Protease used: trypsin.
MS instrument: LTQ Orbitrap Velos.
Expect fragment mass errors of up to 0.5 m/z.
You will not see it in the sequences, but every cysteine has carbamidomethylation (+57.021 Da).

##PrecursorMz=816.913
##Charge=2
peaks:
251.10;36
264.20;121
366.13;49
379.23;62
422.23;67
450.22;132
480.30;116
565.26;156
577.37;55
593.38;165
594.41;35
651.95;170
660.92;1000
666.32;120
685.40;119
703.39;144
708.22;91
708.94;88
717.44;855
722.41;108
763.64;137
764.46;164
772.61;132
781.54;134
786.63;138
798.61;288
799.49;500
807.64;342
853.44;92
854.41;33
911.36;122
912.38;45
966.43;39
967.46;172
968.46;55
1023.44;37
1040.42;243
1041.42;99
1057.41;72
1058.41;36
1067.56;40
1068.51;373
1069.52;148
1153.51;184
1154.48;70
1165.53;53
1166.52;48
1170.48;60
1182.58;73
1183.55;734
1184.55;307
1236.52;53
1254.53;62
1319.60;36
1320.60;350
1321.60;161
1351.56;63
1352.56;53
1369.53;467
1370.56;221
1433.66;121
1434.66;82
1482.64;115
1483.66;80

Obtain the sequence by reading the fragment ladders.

The precursor at m/z 816.913 with charge 2+ has a neutral mass of 1631.811 Da.

y ladder, read from the C-terminal end, beginning with water plus a proton (19.018):
y2 264.20: +245.18 = tentatively M + N, order unknown
y3 379.23: +115.03 = D
y4 480.30: +101.07 = T
y5 593.38: +113.08 = L/I
y6 722.41: +129.03 = E
y7 853.44: +131.03 = M
y8 967.46: +114.02 = N
y9 1068.51: +101.05 = T
y10 1183.55: +115.04 = D
y11 1320.60: +137.05 = H
y12 1433.66: +113.06 = L/I
Beyond the last y ion, up to the whole peptide (MH+): 199.16 = tentatively A + K/Q, order unknown

Reading from the N-terminal end, the b series starts at a proton (1.007):
b? 450.22: +449.21 = residues not identified by this step
b? 565.26: +115.04 = D
b? 666.32: +101.06 = T
b? 911.36: +245.04 = tentatively M + N, order unknown
b? 1040.42: +129.06 = E
b? 1153.51: +113.09 = L/I
b? 1254.53: +101.02 = T
b? 1369.53: +115.00 = D
b? 1482.64: +113.11 = L/I
Taking water and the last b ion from MH+ leaves 132.17 = residues not identified by this step

Result: (199.16 Da)LHDTNMELTDL(132.17 Da), incomplete where a mass is shown. Leu and Ile weigh the same, so both are written L.

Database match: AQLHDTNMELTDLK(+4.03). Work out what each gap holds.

Gap 199.16 -> AQ (199.096)
Gap 132.17 -> K(+4.03) (132.120)
The whole peptide comes to 1631.813 Da, against 1631.811 measured.

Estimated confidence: firm, 99%
Identified fragments: y(2)+ 264.20, y(3)+ 379.23, a(4)+ 422.23, b(4)+ 450.22, y(4)+ 480.30, b(5)+ 565.26, b(10)++ 577.37, y(5)+ 593.38, y(5)+ isotope 594.41, y(11)-H2O++ 651.95, y(11)++ 660.92, b(6)+ 666.32, b(12)++ 685.40, y(12)++ 717.44, y(6)+ 722.41, y(13)++ 781.54, precursor-H2O++ 807.64, y(7)+ 853.44, y(7)+ isotope 854.41, b(8)+ 911.36, b(8)+ isotope 912.38, y(8)+ 967.46, y(8)+ isotope 968.46, b(9)-NH3+ 1023.44, b(9)+ 1040.42, b(9)+ isotope 1041.42, y(9)+ 1068.51, y(9)+ isotope 1069.52, b(10)+ 1153.51, b(10)+ isotope 1154.48, y(10)-H2O+ 1165.53, y(10)+ 1183.55, y(10)+ isotope 1184.55, b(11)-H2O+ 1236.52, b(11)+ 1254.53, y(11)+ 1320.60, y(11)+ isotope 1321.60, b(12)-H2O+ 1351.56, b(12)+ 1369.53, b(12)+ isotope 1370.56, y(12)+ 1433.66, y(12)+ isotope 1434.66, b(13)+ 1482.64, b(13)+ isotope 1483.66